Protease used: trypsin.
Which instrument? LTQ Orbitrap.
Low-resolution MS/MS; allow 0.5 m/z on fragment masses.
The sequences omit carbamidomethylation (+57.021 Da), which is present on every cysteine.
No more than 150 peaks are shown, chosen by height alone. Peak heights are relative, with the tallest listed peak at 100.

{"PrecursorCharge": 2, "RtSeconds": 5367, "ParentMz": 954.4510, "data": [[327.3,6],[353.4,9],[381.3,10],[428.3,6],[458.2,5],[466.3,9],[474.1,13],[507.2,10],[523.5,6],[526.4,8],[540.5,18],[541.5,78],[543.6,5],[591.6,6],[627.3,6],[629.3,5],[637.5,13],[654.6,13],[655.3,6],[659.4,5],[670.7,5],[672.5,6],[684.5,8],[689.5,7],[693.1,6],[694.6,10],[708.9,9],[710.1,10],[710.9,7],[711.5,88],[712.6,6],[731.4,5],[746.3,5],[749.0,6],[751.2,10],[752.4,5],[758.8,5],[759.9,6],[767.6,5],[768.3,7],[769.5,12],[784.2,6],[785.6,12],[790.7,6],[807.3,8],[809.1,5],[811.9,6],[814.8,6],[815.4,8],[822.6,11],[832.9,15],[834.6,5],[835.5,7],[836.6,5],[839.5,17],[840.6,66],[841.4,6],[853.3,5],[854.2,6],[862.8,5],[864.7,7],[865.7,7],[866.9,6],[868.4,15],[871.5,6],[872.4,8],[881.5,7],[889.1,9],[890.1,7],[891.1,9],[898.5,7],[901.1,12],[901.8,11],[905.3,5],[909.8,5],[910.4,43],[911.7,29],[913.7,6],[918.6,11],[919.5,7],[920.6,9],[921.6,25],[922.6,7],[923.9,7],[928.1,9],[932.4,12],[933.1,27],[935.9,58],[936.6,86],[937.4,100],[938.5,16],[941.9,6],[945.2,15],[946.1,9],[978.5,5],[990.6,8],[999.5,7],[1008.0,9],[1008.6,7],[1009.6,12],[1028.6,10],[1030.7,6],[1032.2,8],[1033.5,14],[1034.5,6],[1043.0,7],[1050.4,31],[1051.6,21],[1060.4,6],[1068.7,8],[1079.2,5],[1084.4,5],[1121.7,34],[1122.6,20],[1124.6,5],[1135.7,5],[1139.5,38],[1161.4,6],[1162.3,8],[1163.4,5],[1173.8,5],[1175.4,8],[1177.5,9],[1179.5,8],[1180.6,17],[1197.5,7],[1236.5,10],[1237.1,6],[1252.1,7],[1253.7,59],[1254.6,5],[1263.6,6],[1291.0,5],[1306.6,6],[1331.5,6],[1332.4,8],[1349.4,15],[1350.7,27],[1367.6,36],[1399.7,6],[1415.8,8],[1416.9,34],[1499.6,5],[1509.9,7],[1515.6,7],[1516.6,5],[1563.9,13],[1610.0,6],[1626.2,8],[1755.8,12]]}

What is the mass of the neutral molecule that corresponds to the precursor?
Neutral mass = 2 × (m/z − 1.00728) = 1906.887 Da.

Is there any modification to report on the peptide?
Yes. On the peptide: a heavy SILAC label on K15.

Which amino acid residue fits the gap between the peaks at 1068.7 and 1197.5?
With a residue mass of 129.0, glutamate (E) matches the gap of 128.8.

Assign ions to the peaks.
b3-H2O at 327.3 | y3 at 381.3 | y4 at 541.5 | b5-H2O or y5-NH3 at 637.5 | y5 at 654.6 | b5 at 655.3 | y11++ at 708.9 | y6 at 711.5 | y6 iso1 at 712.6 | b6 at 769.5 | y7-H2O at 822.6 | y7 at 840.6 | y7 iso1 at 841.4 | y8-NH3 at 936.6 | b7-H2O at 937.4 | b8 at 1068.7 | y9 at 1139.5 | b9-NH3 at 1180.6 | b9 at 1197.5 | y10 at 1253.7 | b11-NH3 at 1350.7 | b11 at 1367.6 | y11 at 1416.9 | y12 at 1563.9 | b13-NH3 at 1610.0 | b14 at 1755.8

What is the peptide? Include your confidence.
- ENTFYNWLEGLCVEK[Label:13C(6)]: 99%